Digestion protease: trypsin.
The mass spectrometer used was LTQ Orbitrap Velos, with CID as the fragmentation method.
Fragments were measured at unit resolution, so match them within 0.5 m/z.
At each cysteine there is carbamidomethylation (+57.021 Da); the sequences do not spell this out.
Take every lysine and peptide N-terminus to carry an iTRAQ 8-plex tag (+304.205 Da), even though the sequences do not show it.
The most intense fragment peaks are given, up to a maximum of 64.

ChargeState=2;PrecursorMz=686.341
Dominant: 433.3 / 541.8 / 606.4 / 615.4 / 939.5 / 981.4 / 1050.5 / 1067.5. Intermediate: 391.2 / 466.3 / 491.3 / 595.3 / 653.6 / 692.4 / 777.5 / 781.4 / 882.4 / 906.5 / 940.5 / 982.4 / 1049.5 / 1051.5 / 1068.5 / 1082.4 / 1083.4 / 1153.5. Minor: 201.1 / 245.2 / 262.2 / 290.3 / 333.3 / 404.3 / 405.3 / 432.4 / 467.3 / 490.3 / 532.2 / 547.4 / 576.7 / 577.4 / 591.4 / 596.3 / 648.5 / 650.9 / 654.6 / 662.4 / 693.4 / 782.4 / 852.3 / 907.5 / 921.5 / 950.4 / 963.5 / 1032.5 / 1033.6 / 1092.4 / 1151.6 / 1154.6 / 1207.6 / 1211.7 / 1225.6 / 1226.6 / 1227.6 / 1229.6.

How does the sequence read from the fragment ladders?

In neutral form, the 2+ precursor at m/z 686.341 has a mass of 1370.667 Da.

The y ladder begins at 19.018 (water plus a proton) and is read from the C-terminus:
y(n) 466.3: +447.3 = an unassigned stretch
y(n) 595.3: +129.0 = E
y(n) 781.4: +186.1 = possibly W, or A + D, or E + G, or S + V (order not shown)
y(n) 882.4: +101.0 = T
y(n) 939.5: +57.1 = G
From the last y ion to the whole peptide (MH+): 432.2 = Q with the terminal +304.21

b series, N-terminal end first, starting from the mass of a proton (1.007):
b1 433.3: +432.3 = Q with the terminal +304.21
b2 490.3: +57.0 = G
b3 591.4: +101.1 = T
b4 648.5: +57.1 = G
b5 777.5: +129.0 = E
b6 906.5: +129.0 = E
b7 963.5: +57.0 = G
b8 1050.5: +87.0 = S
Difference between MH+ less water and the last b ion: 303.2 = possibly F + R, or M(+15.99) + R (order not shown)

Partial sequence: QGTGEEGS[303.2 Da].

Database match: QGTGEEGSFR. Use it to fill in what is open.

FR accounts for the 303.2 gap (calc. 303.170).
The peptide's calculated mass is 1370.673 Da.

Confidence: 99%
Assignments:
466.3	y4
595.3	y5
781.4	y7
882.4	y8
939.5	y9
433.3	b1
490.3	b2
591.4	b3
648.5	b4
777.5	b5
906.5	b6
963.5	b7
1050.5	b8
577.4	y5-H2O
921.5	y9-H2O
1032.5	b8-H2O
391.2	y3-H2O or y7(2+)
467.3	y4 iso1
596.3	y5 iso1
782.4	y7 iso1
907.5	b6 iso1
940.5	y9 iso1
1051.5	b8 iso1